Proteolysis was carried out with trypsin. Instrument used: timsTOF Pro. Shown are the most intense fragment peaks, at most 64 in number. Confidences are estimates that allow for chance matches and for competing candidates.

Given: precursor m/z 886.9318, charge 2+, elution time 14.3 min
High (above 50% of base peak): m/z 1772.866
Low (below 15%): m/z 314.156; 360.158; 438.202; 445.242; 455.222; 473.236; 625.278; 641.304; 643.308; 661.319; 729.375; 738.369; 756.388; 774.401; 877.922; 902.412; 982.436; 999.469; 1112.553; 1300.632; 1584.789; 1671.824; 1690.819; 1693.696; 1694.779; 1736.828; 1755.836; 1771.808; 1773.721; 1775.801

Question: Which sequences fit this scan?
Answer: TSGNISTIPFNHENNK
Match probability: 99%

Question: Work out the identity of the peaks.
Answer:
360.158 b4
445.242 a5
455.222 b5-H2O
473.236 b5
625.278 internal PFNHE
641.304 y5
643.308 b7-H2O
661.319 b7
756.388 b8-H2O
774.401 b8
877.922 parent-H2O^2
902.412 y7
982.436 y8-NH3
999.469 y8
1112.553 y9
1300.632 y11
1584.789 y14
1671.824 y15
1772.866 parent

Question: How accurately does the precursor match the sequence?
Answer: Taking 886.9317 as the calculated m/z, the error equals +0.1 ppm.

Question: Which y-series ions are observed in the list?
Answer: y5, y7, y8, y9, y11, y14 and y15.

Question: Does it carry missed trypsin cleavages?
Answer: None.